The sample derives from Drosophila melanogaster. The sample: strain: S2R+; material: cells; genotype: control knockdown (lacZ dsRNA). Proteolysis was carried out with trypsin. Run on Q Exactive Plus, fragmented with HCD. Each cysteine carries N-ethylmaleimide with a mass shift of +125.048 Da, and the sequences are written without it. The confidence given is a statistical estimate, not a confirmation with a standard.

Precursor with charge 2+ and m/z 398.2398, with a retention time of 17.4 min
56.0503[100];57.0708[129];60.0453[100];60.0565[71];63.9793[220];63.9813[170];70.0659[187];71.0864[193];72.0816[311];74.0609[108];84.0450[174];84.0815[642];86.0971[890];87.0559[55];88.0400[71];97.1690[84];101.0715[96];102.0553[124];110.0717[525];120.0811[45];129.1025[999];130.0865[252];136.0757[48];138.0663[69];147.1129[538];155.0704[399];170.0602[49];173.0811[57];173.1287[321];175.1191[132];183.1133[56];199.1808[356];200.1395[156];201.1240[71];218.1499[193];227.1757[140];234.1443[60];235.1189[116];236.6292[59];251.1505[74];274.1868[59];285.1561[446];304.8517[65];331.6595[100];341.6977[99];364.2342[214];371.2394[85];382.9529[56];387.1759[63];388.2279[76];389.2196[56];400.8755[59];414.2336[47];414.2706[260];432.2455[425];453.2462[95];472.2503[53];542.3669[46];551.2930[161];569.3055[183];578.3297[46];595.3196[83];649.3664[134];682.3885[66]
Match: ILHPTSK
Posterior probability: 95%
Other possibilities: none found
Mods: none
Intensity explained: 59%
Backbone bonds with an ion: 5 of 6
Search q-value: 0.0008
From protein: Polynucleotide 5'-hydroxyl-kinase NOL9 (CG8414, A1ZA92)
Measured neutral mass: 794.465 Da
Peak labels: S immonium 60.05, P immonium 70.07, T immonium 74.06, K-NH3 immonium 84.08, L/I immonium 86.10, H immonium 110.07, y1-H2O 129.10, y1-NH3 130.09, y1 147.11, a2 199.18, b2 227.18, y2 234.14, internal HP 235.12, internal LH 251.15, y5++ 285.16, y6++ 341.70, b3 364.23, y4-H2O 414.23, y4 432.25, y5-H2O 551.29, y5 569.31, b6 649.37, y6 682.39